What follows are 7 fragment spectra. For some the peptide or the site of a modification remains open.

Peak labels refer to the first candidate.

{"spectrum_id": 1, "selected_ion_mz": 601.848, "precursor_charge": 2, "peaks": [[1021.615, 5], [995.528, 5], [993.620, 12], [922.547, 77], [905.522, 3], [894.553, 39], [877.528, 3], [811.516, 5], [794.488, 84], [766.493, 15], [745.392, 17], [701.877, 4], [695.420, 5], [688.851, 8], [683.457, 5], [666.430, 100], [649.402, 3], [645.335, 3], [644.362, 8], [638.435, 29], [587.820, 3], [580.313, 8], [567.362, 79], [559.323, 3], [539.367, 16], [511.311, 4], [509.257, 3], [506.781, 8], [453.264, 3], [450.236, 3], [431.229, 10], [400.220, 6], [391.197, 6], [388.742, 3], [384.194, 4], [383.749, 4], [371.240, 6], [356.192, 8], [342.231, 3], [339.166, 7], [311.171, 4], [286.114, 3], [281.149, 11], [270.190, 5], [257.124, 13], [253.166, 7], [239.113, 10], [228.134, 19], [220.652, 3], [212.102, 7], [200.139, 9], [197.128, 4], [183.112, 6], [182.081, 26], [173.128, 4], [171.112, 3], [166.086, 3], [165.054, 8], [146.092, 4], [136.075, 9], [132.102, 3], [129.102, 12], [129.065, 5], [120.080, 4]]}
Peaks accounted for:
ion	m/z
imm. Y	136.075
y1	182.081
internal PV	197.128
internal VQ-CO	200.139
internal VQ	228.134
b2-NH3	253.166
internal QQ	257.124
b2	270.190
y2	281.149
internal VQQ	356.192
b3	371.240
b7-H2O 2+	388.742
y3-H2O	391.197
b8-NH3 2+	453.264
b9 2+	511.311
a5	539.367
b5	567.362
a6	638.435
b6-NH3	649.402
b6	666.430
a7	766.493
b7	794.488
a8	894.553
b8-NH3	905.522
b8	922.547
a9	993.620
b9	1021.615
Interpretation: IRTPVVQQVY
Match probability: 99%
Could also be: none in contention
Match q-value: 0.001
Protein: Long-chain-fatty-acid--CoA ligase (acs-5, Q9XWD1)
Organism: Caenorhabditis elegans

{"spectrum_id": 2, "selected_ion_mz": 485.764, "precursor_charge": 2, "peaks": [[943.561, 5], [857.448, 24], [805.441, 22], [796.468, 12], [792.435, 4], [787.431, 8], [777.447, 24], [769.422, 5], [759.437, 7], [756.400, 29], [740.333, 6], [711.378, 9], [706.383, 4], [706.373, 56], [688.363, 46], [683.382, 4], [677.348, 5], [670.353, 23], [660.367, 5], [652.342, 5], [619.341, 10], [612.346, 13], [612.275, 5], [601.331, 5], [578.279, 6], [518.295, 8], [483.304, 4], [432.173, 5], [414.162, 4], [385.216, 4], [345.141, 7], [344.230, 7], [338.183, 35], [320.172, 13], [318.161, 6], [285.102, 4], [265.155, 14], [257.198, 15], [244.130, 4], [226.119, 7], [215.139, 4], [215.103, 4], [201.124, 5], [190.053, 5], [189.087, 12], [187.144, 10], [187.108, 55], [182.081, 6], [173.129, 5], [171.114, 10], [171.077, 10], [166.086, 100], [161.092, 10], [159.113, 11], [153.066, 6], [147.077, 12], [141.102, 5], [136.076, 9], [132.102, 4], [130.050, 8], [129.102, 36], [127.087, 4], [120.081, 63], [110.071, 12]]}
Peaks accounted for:
ion	m/z
imm. F	120.081
y1	166.086
b2	257.198
y2	265.155
b3	344.230
b5	518.295
b6-H2O	601.331
b6	619.341
b7-H2O	688.363
b7	706.373
a8	777.447
b8-H2O	787.431
b8	805.441
Interpretation: KKSSSTSVF
Match probability: 95%
Could also be: none in contention
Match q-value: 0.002
Protein: Pumilio domain-containing protein 12 (puf-12, Q09622)
Organism: Caenorhabditis elegans

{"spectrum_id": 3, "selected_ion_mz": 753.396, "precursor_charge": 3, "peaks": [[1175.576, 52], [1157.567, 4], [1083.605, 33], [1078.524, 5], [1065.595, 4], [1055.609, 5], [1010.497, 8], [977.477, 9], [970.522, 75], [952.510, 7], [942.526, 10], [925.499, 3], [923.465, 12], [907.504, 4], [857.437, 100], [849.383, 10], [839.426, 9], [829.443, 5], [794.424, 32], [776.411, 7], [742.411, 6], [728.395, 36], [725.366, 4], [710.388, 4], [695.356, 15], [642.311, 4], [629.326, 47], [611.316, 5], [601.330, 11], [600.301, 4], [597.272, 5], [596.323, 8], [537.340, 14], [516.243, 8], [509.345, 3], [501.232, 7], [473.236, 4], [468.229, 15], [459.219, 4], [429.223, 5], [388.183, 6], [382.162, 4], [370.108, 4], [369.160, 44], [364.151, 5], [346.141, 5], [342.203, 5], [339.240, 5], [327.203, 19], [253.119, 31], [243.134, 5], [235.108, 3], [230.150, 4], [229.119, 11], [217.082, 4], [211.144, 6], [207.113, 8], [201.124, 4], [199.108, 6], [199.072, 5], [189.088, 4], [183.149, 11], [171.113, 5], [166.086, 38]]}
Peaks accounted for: nothing assigned
Interpretation: no peptide assigned

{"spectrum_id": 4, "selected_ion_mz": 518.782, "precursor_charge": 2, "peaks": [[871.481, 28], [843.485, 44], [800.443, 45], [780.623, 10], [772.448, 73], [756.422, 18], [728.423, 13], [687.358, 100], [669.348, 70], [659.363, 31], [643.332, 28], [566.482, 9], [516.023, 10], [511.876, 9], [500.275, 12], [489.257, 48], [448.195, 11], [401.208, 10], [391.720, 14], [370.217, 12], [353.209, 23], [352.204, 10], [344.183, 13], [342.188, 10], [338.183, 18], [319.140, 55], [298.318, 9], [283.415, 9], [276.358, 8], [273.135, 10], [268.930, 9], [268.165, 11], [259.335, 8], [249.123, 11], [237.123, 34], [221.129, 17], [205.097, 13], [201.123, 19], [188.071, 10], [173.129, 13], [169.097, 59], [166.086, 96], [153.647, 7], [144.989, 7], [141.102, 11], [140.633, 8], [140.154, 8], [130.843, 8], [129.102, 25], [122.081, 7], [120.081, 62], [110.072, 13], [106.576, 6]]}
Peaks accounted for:
ion	m/z
imm. F	120.081
y1	166.086
y2	237.123
b3	342.188
b6 2+	344.183
b7-H2O 2+	391.720
b4	489.257
a6	659.363
b6-H2O	669.348
b6	687.358
a7	772.448
b7	800.443
a8	843.485
b8	871.481
Interpretation: RGQFPTIAF
Match probability: 90%
Could also be: none in contention
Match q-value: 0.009
Protein: Guanine nucleotide-binding protein-like 3 homolog (nst-1, Q21086)
Organism: Caenorhabditis elegans

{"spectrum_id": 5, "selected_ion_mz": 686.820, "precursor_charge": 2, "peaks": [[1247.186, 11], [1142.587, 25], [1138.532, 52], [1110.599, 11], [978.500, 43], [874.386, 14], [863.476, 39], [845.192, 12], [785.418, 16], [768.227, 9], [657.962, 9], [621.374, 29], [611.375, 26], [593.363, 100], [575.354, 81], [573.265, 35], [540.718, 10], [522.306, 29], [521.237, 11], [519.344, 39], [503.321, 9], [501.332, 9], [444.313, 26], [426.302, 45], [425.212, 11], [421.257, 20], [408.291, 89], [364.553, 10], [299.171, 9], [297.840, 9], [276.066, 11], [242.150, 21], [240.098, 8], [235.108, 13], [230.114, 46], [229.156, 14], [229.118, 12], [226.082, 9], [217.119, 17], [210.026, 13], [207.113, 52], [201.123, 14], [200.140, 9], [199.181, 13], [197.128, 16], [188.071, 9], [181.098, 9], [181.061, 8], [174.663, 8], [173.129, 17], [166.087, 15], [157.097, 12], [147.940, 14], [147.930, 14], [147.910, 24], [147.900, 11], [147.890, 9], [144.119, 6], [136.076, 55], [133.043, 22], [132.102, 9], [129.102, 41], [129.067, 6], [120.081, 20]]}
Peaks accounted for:
ion	m/z
imm. F	120.081
imm. C(cam)	133.043
imm. Y	136.076
y1	166.087
a2	207.113
b2	235.108
y3	421.257
y4	522.306
y5	621.374
y7	863.476
y8	978.500
y9	1138.532
Interpretation: AYC(cam)DNQVTRVF
Match probability: 99%
Could also be: none in contention
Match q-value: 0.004
Protein: Eukaryotic translation initiation factor 2A (eif-2A, Q19052)
Organism: Caenorhabditis elegans

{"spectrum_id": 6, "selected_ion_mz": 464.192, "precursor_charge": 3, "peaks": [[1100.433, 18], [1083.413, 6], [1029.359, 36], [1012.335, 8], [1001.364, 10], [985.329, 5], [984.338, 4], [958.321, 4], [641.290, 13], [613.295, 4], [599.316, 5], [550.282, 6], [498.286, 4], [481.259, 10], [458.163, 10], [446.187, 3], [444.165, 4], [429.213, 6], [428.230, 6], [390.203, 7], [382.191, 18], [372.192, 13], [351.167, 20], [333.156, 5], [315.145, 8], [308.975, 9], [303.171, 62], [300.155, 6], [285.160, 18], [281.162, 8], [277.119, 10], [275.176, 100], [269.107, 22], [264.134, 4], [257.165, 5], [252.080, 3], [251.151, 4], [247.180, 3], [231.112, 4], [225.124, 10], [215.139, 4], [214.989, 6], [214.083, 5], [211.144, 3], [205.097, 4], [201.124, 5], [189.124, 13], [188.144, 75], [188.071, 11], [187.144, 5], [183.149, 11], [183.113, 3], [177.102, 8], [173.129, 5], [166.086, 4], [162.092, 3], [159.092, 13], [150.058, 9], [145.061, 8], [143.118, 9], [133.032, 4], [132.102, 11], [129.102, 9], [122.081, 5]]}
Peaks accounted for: nothing assigned
Interpretation: unidentified

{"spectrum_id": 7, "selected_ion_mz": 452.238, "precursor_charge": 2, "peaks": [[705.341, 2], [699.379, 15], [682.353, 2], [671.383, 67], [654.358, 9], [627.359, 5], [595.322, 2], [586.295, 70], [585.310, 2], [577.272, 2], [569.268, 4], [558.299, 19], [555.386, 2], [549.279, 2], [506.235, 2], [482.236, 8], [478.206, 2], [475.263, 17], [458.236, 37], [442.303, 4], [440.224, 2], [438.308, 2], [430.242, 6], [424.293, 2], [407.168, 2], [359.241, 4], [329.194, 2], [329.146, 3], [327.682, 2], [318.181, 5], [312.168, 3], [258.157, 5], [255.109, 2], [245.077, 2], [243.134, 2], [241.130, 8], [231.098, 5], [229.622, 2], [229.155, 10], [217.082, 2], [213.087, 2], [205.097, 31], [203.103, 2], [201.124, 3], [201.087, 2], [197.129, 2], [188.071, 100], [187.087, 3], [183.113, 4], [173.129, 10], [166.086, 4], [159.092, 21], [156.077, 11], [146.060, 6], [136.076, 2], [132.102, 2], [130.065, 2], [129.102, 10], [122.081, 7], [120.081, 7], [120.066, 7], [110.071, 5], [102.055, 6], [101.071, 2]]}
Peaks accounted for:
ion	m/z
imm. Q	101.071
imm. E	102.055
imm. W	159.092
y1-H2O	187.087
y1	205.097
b4 2+	229.622
b2-NH3	241.130
b2	258.157
b3-NH3	312.168
y2	318.181
internal AEQ	329.146
b3	329.194
a4	430.242
b4-H2O	440.224
b4	458.236
a5	558.299
b5-NH3	569.268
b5	586.295
a6	671.383
b6-NH3	682.353
b6	699.379
Interpretation: TRAEQLW
Match probability: 90%
Could also be: none in contention
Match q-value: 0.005
Protein: MICOS complex subunit MIC60-2 (immt-2, Q9XXN2)
Organism: Caenorhabditis elegans

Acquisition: The sample was sourced from Caenorhabditis elegans. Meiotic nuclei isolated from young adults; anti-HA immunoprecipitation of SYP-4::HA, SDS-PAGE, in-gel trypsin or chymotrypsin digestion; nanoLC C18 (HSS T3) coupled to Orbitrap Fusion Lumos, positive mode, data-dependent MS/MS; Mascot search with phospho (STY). The peptides come from proteins digested with chymotrypsin.